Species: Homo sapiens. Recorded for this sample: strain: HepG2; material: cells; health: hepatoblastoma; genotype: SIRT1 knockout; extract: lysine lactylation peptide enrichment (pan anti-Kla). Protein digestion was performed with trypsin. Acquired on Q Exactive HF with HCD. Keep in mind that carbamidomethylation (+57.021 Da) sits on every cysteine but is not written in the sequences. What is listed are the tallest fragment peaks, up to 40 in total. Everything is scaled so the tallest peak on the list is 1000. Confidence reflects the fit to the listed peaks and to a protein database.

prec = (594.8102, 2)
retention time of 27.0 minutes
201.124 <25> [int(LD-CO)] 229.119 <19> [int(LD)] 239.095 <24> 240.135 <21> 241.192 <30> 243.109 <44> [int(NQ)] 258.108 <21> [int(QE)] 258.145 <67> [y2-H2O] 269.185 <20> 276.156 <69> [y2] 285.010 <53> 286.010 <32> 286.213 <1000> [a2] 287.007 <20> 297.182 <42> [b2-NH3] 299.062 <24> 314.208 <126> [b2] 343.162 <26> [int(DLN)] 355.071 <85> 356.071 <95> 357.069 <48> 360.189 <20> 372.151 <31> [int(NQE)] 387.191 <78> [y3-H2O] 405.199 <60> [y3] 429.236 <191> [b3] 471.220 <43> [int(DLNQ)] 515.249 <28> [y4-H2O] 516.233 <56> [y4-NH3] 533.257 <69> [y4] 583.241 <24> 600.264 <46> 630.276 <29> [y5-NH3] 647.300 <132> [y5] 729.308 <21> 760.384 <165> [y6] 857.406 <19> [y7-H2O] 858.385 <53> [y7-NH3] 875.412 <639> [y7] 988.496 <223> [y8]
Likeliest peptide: K[Lactyl]LDLNQEEK, probability 75%
Observed mass: 1187.606 Da